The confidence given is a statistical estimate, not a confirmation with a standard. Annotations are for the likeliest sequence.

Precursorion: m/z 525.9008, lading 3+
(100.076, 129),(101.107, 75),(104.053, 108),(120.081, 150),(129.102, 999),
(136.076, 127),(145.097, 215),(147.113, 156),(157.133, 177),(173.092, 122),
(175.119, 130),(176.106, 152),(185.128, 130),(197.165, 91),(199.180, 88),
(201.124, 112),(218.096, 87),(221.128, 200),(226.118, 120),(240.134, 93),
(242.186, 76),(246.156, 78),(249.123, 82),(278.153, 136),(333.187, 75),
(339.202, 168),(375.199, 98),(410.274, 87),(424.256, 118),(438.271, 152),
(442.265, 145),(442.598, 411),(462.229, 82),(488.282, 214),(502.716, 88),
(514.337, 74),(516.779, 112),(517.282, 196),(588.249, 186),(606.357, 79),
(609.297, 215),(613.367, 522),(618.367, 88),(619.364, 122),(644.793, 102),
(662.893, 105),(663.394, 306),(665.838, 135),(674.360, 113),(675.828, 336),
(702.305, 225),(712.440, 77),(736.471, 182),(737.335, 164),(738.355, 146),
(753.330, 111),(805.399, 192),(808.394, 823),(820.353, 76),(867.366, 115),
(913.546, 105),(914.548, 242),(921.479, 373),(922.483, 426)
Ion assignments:
mz,ion
147.113,y1
278.153,y2
753.330,y7
867.366,y8
502.716,y9^2
588.249,y11^2
644.793,y12^2
702.305,y13^2
173.092,b2
129.102,y1-H2O
145.097,a2
101.107,K immonium
104.053,M immonium
Hits:
1. ATDINGHNGDCTVMK: 90%
Modifications: none
Monoisotopic mass: 1574.6817 Da
Precursor mass error: -0.7 ppm
Share of listed intensity explained: 23%
Cleavages seen: 8 of 14
Source protein: Aspartyl protease (Amuc_0473, B2UNU1)
Order not fixed by the main ion series: A1-T2, N5-G6, G9-V13

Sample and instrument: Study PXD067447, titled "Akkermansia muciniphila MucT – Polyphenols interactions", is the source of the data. The sample was sourced from Akkermansia muciniphila ATCC BAA-835. Recorded for this sample: strain: MucT (ATCC BAA-835); material: cells; medium: basal medium; treatment: vehicle control; time: 21 h. Cleavage enzyme: trypsin. Spectra were recorded on Orbitrap Exploris 480 using HCD fragmentation.